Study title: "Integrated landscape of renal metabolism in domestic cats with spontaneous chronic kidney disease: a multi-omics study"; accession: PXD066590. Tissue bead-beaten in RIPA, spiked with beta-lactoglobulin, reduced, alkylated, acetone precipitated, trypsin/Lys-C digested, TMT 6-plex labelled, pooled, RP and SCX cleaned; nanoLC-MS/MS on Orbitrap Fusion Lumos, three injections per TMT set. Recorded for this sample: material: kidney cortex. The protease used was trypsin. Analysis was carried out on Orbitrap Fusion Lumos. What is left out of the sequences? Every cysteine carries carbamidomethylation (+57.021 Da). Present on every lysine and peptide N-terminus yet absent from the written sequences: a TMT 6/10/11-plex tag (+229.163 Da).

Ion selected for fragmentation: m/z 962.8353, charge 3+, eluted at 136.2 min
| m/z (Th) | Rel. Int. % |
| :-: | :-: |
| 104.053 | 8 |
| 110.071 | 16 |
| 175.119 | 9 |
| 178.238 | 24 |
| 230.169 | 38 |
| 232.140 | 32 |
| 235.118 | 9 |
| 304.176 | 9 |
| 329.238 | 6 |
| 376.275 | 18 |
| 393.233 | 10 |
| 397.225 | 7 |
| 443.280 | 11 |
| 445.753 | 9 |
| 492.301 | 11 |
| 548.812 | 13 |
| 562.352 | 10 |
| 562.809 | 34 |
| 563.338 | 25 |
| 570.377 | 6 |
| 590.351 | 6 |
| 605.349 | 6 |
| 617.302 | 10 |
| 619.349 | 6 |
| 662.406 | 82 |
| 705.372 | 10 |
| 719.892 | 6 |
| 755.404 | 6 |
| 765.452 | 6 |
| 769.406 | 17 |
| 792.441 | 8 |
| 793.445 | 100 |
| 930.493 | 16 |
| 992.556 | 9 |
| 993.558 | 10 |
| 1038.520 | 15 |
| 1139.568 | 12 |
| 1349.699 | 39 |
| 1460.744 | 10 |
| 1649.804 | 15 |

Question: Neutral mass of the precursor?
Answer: 2885.484 Da, found by subtracting 1.00728 from the m/z and multiplying the difference by 3.

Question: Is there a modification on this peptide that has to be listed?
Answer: Negative.

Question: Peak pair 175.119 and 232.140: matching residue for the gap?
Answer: A gap of 57.021 fits glycine (G), residue mass 57.021.

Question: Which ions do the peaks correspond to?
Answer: b5 at 793.445; b4 at 662.406; y13 at 1349.699; intact tag at 230.169; b8(2+) at 562.809; y2 at 232.140; b3 at 563.338; b12(2+) at 769.406; H immonium at 110.071; y16 at 1649.804; y10 at 1038.520; y11 at 1139.568; b2 at 492.301; int(PPHIGD) at 617.302; b1 at 393.233; y14-NH3 at 1460.744; b11(2+) at 705.372; int(PH) at 235.118; y1 at 175.119; M immonium at 104.053; b9(2+) at 619.349; a5 at 765.452

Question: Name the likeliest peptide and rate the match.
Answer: YVAVMPPHIGDQPLTGAYSVTLDGR [99%]

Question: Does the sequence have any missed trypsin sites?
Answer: No missed cleavages.

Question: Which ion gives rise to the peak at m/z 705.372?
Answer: That's b11(2+) at m/z 705.372, in other words the first 11 residues (YVAVMPPHIGD), charge 2+.

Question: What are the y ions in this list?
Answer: y1, y2, y10, y11, y13 and y16.

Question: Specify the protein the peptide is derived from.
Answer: NAD(P)-binding domain-containing protein (BLVRB, A0ABI8AMX9), residues 168 to 192.